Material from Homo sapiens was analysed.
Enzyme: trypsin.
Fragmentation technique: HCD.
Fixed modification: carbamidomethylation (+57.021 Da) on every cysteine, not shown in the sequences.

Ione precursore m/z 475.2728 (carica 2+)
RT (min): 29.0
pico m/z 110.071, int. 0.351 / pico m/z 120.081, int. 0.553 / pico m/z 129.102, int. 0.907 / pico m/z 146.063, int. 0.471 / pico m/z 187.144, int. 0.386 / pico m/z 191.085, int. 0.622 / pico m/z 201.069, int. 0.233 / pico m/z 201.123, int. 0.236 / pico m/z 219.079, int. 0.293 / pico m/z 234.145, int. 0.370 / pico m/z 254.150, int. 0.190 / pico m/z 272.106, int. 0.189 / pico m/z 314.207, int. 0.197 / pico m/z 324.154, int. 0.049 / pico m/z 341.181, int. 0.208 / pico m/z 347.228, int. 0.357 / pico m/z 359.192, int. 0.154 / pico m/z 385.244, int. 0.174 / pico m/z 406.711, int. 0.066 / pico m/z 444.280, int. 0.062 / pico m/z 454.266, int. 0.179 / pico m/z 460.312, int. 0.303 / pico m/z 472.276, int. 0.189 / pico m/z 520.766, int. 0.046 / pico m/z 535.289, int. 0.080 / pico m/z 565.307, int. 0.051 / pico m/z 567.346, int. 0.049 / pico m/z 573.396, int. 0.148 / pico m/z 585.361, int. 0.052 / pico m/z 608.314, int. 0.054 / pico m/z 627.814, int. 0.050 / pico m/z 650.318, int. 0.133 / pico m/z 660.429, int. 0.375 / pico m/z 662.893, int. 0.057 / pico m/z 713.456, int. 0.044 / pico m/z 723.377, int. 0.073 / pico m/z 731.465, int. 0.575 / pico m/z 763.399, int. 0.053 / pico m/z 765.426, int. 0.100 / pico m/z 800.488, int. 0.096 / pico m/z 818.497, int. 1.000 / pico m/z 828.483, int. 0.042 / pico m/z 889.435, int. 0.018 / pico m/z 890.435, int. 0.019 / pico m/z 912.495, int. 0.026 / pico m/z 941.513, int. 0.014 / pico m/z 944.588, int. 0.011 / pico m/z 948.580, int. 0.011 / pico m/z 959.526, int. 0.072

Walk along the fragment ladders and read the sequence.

The 2+ precursor at m/z 475.2728 corresponds to a neutral mass of 948.531 Da.

The y series goes from the C-terminus, and its starting value is water plus a proton (19.018):
y2 234.145: +215.127 = possibly K + S
y3 347.228: +113.083 = L/I
y4 460.312: +113.084 = L/I
y5 573.396: +113.084 = L/I
y6 660.429: +87.033 = S
y7 731.465: +71.036 = A
y8 818.497: +87.032 = S
From the end of the y ladder to the whole peptide (MH+): 131.04 = M

Reading, N- to C-terminus: MSASLLL[215.127] (unresolved stretches are given as masses). L is written for L/I.

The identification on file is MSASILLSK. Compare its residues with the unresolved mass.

The gap of 215.127 is SK, calculated 215.127.
The peptide's calculated mass is 948.531 Da.

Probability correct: 99%
Ions assigned:
  818.50 y8
  129.10 y1-H2O
  191.09 a2
  731.47 y7
  660.43 y6
  234.15 y2
  347.23 y3
  460.31 y4
  219.08 b2
  201.12 internal-SI
  201.07 b2-H2O
  314.21 internal-SIL
  272.11 b3-H2O
  385.24 internal-ASIL
  359.19 internal-SASI
  573.40 y5
  800.49 y8-H2O
  713.46 y7-H2O